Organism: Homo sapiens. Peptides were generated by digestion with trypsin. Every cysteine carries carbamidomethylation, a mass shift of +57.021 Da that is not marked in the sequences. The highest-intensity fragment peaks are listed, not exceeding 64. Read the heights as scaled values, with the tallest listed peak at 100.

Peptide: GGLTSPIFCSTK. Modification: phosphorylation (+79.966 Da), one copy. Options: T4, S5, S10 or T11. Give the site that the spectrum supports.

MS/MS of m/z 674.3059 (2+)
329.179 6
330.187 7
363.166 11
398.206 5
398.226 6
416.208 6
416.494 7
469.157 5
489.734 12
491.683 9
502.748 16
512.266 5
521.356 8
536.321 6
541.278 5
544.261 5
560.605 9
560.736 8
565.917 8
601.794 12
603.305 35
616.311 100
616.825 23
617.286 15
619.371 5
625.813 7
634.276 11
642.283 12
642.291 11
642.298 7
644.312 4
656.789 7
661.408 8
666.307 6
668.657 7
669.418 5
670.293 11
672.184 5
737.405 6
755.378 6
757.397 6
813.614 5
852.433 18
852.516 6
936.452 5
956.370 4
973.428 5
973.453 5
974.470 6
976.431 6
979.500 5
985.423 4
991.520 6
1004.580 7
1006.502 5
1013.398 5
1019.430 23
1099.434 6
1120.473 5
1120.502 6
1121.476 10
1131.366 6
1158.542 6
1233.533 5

The site turns out to be S5: GGLTS(ph)PIFCSTK. Evidence: b_4 at 329.179 and y_8 at 1019.430. Fits S5. Does not fit T4. The evidence from y_5 at 642.291, y_6 at 755.378 and y_7 at 852.433 fits S5 and not S10. S5 fits y_5 at 642.291, y_6 at 755.378 and y_7 at 852.433; the alternative, T11, fails to.

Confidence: 99%
Matched peaks: 329.179 -> b_4, 398.206 -> b_5-H3PO4, 560.736 -> y_9++, 617.286 -> y_10++, 642.291 -> y_5, 755.378 -> y_6, 852.433 -> y_7, 985.423 -> a_9, 1013.398 -> b_9, 1019.430 -> y_8, 1120.473 -> y_9